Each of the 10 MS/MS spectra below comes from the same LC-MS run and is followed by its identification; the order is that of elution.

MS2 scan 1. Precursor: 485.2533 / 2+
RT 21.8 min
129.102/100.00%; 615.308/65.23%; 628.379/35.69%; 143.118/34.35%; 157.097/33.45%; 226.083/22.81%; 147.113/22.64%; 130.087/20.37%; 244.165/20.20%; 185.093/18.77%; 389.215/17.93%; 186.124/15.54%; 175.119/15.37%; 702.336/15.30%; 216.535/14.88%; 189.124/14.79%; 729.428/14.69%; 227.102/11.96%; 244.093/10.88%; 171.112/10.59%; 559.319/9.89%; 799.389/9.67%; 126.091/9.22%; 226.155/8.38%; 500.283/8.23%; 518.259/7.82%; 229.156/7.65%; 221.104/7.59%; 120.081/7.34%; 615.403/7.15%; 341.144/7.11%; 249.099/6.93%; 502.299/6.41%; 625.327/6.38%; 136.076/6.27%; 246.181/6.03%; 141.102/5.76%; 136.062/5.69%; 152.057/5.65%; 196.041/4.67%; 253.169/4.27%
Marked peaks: 129.10 = y1-H2O; 130.09 = y1-NH3; 143.12 = a2; 147.11 = y1; 171.11 = b2; 341.14 = internal-PEN; 389.22 = y3; 518.26 = y4; 615.31 = y5; 702.34 = y6; 799.39 = y7
Proposed peptides:
  AVPSPENQK - 0.99

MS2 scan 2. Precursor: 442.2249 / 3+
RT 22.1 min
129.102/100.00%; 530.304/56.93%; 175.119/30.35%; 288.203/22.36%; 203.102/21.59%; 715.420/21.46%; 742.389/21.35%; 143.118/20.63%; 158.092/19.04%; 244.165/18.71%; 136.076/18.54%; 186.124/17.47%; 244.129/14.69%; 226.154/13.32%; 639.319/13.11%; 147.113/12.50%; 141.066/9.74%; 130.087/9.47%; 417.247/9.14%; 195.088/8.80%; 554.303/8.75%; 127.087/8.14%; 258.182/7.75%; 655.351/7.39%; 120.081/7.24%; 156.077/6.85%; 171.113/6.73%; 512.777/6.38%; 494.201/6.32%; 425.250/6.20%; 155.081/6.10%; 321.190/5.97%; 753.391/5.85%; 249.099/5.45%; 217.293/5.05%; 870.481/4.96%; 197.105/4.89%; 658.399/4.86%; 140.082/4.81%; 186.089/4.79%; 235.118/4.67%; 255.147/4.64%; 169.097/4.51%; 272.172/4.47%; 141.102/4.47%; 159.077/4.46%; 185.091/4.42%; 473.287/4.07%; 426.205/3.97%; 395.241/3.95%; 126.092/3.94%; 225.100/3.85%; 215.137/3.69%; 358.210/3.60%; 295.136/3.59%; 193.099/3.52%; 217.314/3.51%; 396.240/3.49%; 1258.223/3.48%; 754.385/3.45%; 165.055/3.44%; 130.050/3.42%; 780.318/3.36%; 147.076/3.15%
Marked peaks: 158.09 = a2; 175.12 = y1; 186.09 = b2; 288.20 = y2; 417.25 = y3; 512.78 = y9++; 554.30 = y4; 655.35 = y5; 742.39 = y6; 870.48 = y7
Proposed peptides:
  NADGPKSTHEIR - 0.99

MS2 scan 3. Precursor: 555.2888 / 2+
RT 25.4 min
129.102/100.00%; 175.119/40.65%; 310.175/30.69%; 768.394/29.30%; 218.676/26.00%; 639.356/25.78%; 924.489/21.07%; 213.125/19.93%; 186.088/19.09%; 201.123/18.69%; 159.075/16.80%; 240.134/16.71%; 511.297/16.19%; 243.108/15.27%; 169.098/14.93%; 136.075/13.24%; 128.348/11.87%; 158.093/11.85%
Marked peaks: 158.09 = a2; 175.12 = y1; 186.09 = b2; 240.13 = internal-APA; 243.11 = b3; 511.30 = y5; 639.36 = y7; 768.39 = y8; 924.49 = y10
Proposed peptides:
  GQGVEGAPAAPR - 0.99

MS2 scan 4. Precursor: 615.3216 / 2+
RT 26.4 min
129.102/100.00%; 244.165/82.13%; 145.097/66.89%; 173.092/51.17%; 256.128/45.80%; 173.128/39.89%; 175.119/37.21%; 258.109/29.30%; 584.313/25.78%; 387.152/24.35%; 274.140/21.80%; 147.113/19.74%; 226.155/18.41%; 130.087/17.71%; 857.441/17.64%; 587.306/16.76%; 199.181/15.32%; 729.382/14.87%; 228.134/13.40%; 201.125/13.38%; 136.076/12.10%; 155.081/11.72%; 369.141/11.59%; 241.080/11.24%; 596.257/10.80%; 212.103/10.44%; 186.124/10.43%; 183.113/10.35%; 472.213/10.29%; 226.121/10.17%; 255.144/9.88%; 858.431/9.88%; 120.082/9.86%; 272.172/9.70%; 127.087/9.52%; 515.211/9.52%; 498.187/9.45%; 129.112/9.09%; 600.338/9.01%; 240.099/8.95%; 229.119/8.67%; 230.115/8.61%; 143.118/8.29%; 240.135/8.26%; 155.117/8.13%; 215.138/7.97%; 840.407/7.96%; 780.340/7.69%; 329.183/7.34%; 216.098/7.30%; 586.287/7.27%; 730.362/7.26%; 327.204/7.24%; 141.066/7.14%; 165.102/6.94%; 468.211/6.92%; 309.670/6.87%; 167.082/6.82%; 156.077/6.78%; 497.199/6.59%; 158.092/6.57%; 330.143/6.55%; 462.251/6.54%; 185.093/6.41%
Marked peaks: 129.10 = y1-H2O; 130.09 = y1-NH3; 145.10 = a2; 147.11 = y1; 155.08 = b2-H2O; 173.09 = b2; 226.16 = y2-H2O; 244.17 = y2; 256.13 = b3-H2O; 274.14 = b3; 329.18 = internal-TVQ; 369.14 = internal-QEE-H2O; 387.15 = internal-QEE; 515.21 = internal-QEEQ; 600.34 = y5; 729.38 = y6; 840.41 = y7-NH3; 857.44 = y7
Proposed peptides:
  TATVQEEQVPK - 0.99

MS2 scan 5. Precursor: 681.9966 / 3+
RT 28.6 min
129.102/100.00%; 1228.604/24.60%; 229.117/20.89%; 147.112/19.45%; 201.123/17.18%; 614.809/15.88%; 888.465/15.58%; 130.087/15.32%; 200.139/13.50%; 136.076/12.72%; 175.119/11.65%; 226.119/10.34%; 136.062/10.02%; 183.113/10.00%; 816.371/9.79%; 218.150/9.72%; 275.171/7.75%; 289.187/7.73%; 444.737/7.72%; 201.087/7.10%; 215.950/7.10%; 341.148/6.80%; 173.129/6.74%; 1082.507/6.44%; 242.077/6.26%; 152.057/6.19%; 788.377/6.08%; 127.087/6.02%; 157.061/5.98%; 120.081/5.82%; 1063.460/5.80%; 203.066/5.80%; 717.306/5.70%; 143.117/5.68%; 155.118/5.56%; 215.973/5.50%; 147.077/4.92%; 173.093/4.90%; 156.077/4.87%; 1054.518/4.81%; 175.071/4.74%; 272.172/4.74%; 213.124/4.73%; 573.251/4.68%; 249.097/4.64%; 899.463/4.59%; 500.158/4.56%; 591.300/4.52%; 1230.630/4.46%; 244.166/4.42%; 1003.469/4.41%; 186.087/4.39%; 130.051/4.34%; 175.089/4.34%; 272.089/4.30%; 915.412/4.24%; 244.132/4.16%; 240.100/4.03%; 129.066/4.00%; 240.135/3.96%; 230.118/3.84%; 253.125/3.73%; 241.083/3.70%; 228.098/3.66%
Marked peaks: 129.10 = y1-H2O; 130.09 = y1-NH3; 147.11 = y1; 183.11 = b2-NH3; 200.14 = b2; 201.12 = y2-NH3; 218.15 = y2; 275.17 = y3; 341.15 = internal-PQD; 444.74 = y9++; 573.25 = b5; 614.81 = y12++; 717.31 = b7; 788.38 = a8; 816.37 = b8; 888.47 = y9; 1228.60 = y12
Proposed peptides:
  KAEEDSGVPQDARAPSMGAK - 0.90

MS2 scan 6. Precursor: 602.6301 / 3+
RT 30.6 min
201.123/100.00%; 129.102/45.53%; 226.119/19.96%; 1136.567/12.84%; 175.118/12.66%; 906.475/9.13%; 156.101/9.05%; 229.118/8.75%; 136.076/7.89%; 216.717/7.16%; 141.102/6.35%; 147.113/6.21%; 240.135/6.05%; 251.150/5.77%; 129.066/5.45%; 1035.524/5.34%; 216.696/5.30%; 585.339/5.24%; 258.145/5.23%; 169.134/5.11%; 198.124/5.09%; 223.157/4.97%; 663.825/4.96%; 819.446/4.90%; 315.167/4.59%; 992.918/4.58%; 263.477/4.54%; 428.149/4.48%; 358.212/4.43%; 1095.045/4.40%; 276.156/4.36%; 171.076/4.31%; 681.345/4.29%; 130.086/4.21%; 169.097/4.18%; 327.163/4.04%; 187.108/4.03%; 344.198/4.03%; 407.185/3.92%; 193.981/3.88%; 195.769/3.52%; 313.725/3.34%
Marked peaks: 129.10 = y1-H2O; 130.09 = y1-NH3; 147.11 = y1; 198.12 = internal-PQ-CO; 201.12 = a2; 226.12 = internal-PQ; 229.12 = b2; 258.15 = y2-H2O; 276.16 = y2; 327.16 = internal-PQT; 681.35 = y13++; 819.45 = y8; 906.48 = y9; 1035.52 = y10; 1136.57 = y11
Proposed peptides:
  DITDPQTESSASGLKEK - 0.99

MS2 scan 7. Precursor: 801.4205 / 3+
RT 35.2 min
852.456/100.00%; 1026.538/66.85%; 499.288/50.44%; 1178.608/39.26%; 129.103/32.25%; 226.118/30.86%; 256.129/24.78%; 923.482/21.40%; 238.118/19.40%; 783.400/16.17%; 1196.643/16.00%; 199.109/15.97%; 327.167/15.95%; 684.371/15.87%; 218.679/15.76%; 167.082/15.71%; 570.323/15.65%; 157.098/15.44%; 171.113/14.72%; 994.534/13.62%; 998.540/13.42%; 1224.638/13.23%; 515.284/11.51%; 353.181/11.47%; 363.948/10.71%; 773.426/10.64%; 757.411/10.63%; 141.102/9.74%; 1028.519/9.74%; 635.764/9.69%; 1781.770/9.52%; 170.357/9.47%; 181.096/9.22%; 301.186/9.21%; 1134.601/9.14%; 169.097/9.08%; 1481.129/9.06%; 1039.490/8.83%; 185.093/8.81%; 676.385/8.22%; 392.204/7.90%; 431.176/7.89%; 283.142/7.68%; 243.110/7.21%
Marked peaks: 129.10 = y1-H2O; 141.10 = internal-AP-CO; 157.10 = internal-PS-CO; 167.08 = internal-PS-H2O; 169.10 = internal-AP; 171.11 = internal-IG; 181.10 = internal-TP-H2O; 185.09 = internal-PS; 199.11 = internal-TP; 226.12 = internal-PQ; 238.12 = internal-PSA-H2O; 256.13 = internal-PSA; 283.14 = internal-PAN; 301.19 = y3; 327.17 = internal-TPQ; 353.18 = internal-PTGP; 392.20 = b9-H2O++; 499.29 = y5; 570.32 = y6; 684.37 = y7; 783.40 = b9-H2O; 852.46 = y9; 923.48 = y10; 994.53 = y11; 998.54 = a11; 1026.54 = b11; 1028.52 = y22-H2O++; 1178.61 = y13; 1196.64 = a13; 1224.64 = b13
Proposed peptides:
  AGSIGRGTTPQPTPSAAPANAPTGPK - 0.90

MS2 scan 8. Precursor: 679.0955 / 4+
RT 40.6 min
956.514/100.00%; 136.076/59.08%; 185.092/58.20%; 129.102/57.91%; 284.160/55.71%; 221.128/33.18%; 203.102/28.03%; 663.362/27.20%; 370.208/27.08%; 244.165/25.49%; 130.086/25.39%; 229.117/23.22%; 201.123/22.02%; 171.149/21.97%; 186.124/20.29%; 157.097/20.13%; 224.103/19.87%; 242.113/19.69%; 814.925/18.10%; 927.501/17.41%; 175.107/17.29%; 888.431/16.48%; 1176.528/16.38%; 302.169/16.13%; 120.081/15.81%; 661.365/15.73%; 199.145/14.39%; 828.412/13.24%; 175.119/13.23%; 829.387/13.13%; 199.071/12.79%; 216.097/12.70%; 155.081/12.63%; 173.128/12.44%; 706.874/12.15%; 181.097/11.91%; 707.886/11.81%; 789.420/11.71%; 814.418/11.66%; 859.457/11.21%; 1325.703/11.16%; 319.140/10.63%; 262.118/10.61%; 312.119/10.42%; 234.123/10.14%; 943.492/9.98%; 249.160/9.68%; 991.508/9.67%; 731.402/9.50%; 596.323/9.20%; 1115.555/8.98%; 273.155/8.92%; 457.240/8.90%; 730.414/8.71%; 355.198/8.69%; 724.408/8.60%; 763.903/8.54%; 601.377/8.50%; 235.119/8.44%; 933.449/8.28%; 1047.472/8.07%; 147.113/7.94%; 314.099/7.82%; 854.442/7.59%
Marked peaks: 129.10 = y1-H2O; 130.09 = y1-NH3; 147.11 = y1; 175.11 = a2; 185.09 = b2-H2O; 186.12 = y2-H2O; 203.10 = b2; 224.10 = internal-SPG-H2O; 242.11 = internal-SPG; 273.16 = internal-SGK; 284.16 = b3-H2O; 302.17 = b3; 355.20 = internal-KPE; 370.21 = internal-PSGK; 601.38 = y6; 663.36 = y13++; 706.87 = y14++; 730.41 = y7; 763.90 = y15++; 814.42 = y16++; 814.93 = y16++ 13C; 829.39 = b8; 859.46 = y8; 956.51 = y9; 991.51 = y20++; 1325.70 = y13
Proposed peptides:
  TTVVEDSPGSITNSPSGKPEEALRGGK - 0.99

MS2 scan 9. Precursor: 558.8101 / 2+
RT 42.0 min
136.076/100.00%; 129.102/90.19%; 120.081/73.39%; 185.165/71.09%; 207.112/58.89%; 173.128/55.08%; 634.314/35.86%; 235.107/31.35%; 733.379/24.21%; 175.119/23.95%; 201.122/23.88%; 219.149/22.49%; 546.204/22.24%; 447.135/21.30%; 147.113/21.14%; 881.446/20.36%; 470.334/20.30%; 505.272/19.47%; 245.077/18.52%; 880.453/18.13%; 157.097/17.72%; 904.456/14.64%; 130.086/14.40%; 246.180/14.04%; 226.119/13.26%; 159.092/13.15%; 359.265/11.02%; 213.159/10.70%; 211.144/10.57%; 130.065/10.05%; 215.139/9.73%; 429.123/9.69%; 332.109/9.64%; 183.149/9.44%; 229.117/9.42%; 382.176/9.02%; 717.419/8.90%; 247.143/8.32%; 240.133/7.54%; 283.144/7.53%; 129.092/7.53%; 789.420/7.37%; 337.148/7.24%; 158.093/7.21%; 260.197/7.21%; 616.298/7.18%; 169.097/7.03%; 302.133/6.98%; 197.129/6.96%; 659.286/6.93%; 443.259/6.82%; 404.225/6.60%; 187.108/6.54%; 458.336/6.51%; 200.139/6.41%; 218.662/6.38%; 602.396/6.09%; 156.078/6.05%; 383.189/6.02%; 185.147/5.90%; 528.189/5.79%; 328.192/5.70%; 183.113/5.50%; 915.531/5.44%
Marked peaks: 129.10 = y1-H2O; 130.09 = y1-NH3; 147.11 = y1; 185.17 = a2; 213.16 = b2; 246.18 = y2; 328.19 = b3; 359.27 = y3; 458.34 = y4; 659.29 = b6; 789.42 = y7; 904.46 = y8
Proposed peptides:
  VIDESDVIVK - 0.99
Another precursor seems to contribute: AYFVETATGR/2 at m/z 557.78, with 175.12 = y1; 235.11 = b2; 382.18 = b3; 404.23 = y4; 505.27 = y5; 634.31 = y6; 733.38 = y7; 880.45 = y8

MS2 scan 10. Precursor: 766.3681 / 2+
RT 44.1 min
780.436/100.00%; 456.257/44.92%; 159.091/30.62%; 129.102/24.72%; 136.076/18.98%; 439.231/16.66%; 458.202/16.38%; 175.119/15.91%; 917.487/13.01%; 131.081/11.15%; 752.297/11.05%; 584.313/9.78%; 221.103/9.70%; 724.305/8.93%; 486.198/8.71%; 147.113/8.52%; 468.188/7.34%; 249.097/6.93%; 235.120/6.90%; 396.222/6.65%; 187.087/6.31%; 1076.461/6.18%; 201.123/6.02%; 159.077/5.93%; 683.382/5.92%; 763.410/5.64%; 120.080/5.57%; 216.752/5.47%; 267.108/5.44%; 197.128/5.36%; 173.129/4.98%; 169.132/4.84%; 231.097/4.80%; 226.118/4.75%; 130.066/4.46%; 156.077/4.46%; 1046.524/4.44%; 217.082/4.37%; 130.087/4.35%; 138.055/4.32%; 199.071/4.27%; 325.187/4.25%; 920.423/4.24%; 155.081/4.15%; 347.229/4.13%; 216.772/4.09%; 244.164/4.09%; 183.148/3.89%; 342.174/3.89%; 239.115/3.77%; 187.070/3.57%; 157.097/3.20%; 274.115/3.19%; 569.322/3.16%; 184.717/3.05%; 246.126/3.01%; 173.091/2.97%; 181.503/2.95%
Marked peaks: 159.09 = imm. W; 169.13 = internal-PV-CO; 175.12 = y1; 197.13 = internal-PV; 226.12 = internal-QP; 235.12 = internal-HP; 239.12 = internal-EH-CO; 249.10 = internal-EH-H2O; 267.11 = internal-EH; 274.12 = internal-SW; 325.19 = internal-PVQ; 342.17 = y3-NH3; 439.23 = y4-NH3; 456.26 = y4; 458.20 = a4; 468.19 = b4-H2O; 486.20 = b4; 584.31 = y5; 683.38 = y6; 724.31 = a6; 752.30 = b6; 763.41 = y7-NH3; 780.44 = y7; 917.49 = y8; 1046.52 = y9; 1076.46 = b9
Proposed peptides:
  [Gln->pyro-Glu]-QTSWEHPVQPPSR - 0.99

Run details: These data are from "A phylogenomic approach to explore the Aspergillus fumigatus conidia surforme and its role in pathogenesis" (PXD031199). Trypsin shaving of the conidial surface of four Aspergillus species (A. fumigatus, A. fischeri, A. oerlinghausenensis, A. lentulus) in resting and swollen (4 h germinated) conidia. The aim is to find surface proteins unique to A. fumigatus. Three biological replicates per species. Conditions of this sample: material: conidial surface peptides (trypsin shaving); medium: potato dextrose agar. Enzyme: trypsin. MS instrument: Q Exactive HF.